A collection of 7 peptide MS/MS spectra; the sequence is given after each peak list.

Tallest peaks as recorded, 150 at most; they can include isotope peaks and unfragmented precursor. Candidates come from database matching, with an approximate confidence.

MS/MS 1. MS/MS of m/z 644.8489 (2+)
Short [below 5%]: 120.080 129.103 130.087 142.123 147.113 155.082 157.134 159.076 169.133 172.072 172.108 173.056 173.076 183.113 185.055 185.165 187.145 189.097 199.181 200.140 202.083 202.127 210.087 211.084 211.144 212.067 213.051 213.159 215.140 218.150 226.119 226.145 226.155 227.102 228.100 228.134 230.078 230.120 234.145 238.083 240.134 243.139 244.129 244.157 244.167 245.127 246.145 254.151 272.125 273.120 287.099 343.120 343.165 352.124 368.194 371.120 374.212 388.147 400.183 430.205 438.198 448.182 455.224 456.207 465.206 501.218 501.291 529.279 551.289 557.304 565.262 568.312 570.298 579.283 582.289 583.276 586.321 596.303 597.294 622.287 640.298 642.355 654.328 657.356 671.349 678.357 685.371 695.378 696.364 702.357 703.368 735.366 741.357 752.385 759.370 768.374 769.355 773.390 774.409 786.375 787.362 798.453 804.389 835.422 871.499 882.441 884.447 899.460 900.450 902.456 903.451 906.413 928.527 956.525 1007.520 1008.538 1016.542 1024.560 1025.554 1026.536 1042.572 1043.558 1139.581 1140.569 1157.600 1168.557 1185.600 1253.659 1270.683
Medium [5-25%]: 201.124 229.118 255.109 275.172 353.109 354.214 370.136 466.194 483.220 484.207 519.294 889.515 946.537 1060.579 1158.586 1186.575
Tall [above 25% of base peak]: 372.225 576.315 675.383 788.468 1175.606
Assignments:
372.225 → y4
675.383 → y7
576.315 → y6
788.468 → y8
1175.606 → y12
946.537 → y10
1060.579 → y11
889.515 → y9
229.118 → b2
483.220 → b5-H2O
519.294 → y5
1158.586 → y12-NH3
201.124 → a2
255.109 → internal NGT-H2O
484.207 → b5-NH3
275.172 → y3
354.214 → y4-H2O
1042.572 → y11-H2O
226.119 → internal PGA
1043.558 → y11-NH3
273.120 → internal NGT
230.078 → internal DN
928.527 → y10-H2O
388.147 → internal DNGT
287.099 → internal DNG
343.165 → b3
218.150 → y2
172.072 → internal NG
1157.600 → y12-H2O
147.113 → y1
596.303 → b6-H2O
400.183 → b4
597.294 → b6-NH3
129.103 → y1-H2O
215.140 → internal TI
130.087 → y1-NH3
155.082 → internal PG
871.499 → y9-H2O
230.120 → b2 M+1
213.159 → internal IV
187.145 → internal TI-CO
245.127 → internal FP
185.165 → internal IV-CO
200.140 → y2-H2O
120.080 → immonium F
202.127 → a2 M+1
696.364 → b7-NH3
899.460 → b9-H2O
202.083 → internal DN-CO
900.450 → b9-NH3
159.076 → internal GT
695.378 → b7-H2O
173.076 → internal NG M+1
Ranking:
- IDNGTIVGFPGAK (99%)
Matched intensity: 78%
Source protein: glutamate dehydrogenase [NAD(P)(+)] (LOC113496832, A0A7E5VUR1)
Species: Trichoplusia ni
Order taken from the database: none

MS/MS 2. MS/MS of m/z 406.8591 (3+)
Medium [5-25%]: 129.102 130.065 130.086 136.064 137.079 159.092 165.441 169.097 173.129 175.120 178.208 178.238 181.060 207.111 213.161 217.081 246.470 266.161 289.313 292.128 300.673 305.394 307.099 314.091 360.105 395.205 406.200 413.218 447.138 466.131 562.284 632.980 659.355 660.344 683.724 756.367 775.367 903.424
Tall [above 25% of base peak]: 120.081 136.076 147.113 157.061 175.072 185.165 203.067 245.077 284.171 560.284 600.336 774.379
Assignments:
284.171 → y2
560.284 → y4
774.379 → y6
120.081 → immonium F
147.113 → y1
129.102 → y1-H2O
447.138 → internal SDED
903.424 → y7
130.086 → y1-NH3
266.161 → y2-H2O
659.355 → y5
360.105 → internal DED
173.129 → a2
395.205 → y3-H2O
413.218 → y3
756.367 → y6-H2O
207.111 → y3^2
Ranking:
- LSDEDVFEHK (99%)
Matched intensity: 44%
Source protein: RB1-inducible coiled-coil protein 1 isoform X1 (LOC113501058, A0A7E5WB03)
Species: Trichoplusia ni
Order taken from the database: L1-D3

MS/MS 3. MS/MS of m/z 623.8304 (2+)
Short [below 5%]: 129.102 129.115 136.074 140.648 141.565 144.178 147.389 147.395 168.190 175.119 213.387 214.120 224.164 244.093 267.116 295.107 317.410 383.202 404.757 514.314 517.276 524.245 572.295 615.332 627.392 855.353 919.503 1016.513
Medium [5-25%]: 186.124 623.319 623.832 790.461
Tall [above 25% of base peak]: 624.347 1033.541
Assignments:
1033.541 → y8
186.124 → a2
623.832 → p^2
790.461 → y6
919.503 → y7
214.120 → b2
627.392 → y5
514.314 → y4
244.093 → internal NE
1016.513 → y8-NH3
517.276 → y8^2
129.115 → immonium R
136.074 → immonium Y
129.102 → y1-H2O
Ranking:
- NVNEYIRPNK (99%)
Matched intensity: 38%
Source protein: 5'-nucleotidase domain-containing protein 3-like (LOC113506463, A0A7E5WXU2)
Species: Trichoplusia ni
Order taken from the database: N1-V2, R7-K10

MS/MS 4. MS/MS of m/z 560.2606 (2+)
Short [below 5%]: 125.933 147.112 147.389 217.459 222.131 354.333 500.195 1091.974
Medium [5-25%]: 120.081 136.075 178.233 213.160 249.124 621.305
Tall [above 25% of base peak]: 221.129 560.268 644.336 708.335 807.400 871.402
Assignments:
221.129 → a2
807.400 → y7-CH4SO
871.402 → y7
708.335 → y6
644.336 → y6-CH4SO
249.124 → b2
136.075 → immonium Y
120.081 → immonium F
621.305 → y5
222.131 → a2 M+1
Ranking:
- TFYSM(+15.99)EAVR (90%)
Matched intensity: 83%
Order taken from the database: T1-F2, M5-R9

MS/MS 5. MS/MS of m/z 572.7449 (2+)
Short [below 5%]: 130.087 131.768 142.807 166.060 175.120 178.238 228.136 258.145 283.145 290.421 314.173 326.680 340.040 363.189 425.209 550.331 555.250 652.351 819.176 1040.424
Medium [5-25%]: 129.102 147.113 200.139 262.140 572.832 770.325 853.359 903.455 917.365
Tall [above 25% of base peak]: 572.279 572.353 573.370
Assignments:
200.139 → a2
917.365 → y7
853.359 → y7-CH4SO
147.113 → y1
770.325 → y6
129.102 → y1-H2O
228.136 → b2
363.189 → y3
258.145 → y2-H2O
130.087 → y1-NH3
Ranking:
- NIM(+15.99)DEYSEK (99%)
Matched intensity: 22%
Source protein: Uncharacterized protein LOC113505626 isoform X1 (LOC113505626, A0A7E5WTR7)
Species: Trichoplusia ni
Order taken from the database: N1-I2, D4-Y6, S7-E8

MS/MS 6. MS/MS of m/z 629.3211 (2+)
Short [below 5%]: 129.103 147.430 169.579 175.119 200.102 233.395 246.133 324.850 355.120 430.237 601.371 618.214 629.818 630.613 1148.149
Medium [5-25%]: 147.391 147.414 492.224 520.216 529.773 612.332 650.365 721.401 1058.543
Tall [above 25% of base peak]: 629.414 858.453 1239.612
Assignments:
858.453 → y7
721.401 → y6
650.365 → y5
1058.543 → y9
520.216 → b5-NH3
529.773 → y9^2
175.119 → y1
200.102 → b2
Ranking:
- QAAEHAAQYLR (99%)
Matched intensity: 30%
Order taken from the database: Q1-A2, A3-E4, A7-L10

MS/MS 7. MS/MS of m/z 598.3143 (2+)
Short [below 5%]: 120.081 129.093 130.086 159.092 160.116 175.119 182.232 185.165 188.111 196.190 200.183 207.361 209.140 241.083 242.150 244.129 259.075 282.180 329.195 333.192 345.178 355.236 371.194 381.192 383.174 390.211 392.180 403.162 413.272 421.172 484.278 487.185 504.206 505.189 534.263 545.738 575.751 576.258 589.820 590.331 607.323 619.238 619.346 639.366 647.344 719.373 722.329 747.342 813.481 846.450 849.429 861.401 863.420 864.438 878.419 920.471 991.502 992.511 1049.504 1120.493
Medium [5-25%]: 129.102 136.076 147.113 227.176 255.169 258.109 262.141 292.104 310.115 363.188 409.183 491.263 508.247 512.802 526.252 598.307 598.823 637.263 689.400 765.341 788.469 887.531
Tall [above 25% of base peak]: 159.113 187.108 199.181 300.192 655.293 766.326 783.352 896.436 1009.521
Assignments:
1009.521 → y8
159.113 → a2
783.352 → y6
896.436 → y7
187.108 → b2
766.326 → y6-NH3
300.192 → b3
655.293 → y5
199.181 → internal LI-CO
526.252 → y4
363.188 → y3
765.341 → y6-H2O
147.113 → y1
129.102 → y1-H2O
227.176 → internal LI
262.141 → y2
136.076 → immonium Y
258.109 → internal QE
484.278 → internal LIQE
371.194 → internal IQE
355.236 → internal LIQ
130.086 → y1-NH3
242.150 → internal IQ
160.116 → a2 M+1
421.172 → internal QEY
383.174 → y6-H2O^2
413.272 → b4
188.111 → b2 M+1
991.502 → y8-H2O
878.419 → y7-H2O
282.180 → b3-H2O
345.178 → y3-H2O
392.180 → y6^2
244.129 → y2-H2O
403.162 → internal QEY-H2O
200.183 → internal LI-CO M+1
Ranking:
- SVLIQEYTDK (99%)
Matched intensity: 80%
Order taken from the database: S1-V2

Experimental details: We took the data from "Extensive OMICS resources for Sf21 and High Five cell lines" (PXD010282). Species listed for the study: Spodoptera frugiperda and Trichoplusia ni. Proteogenomic resource study building genome assemblies and gene predictions for the insect cell lines Sf21 (Spodoptera frugiperda) and High Five (Trichoplusia ni). Deep proteomes of each cell line were acquired to validate predicted genes; there is no experimental treatment. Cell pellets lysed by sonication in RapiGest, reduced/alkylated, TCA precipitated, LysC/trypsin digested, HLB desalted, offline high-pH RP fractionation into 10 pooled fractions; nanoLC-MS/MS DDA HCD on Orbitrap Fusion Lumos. Enzyme used for proteolysis: trypsin. Charge deconvolution was applied to those fragments whose charge was readable.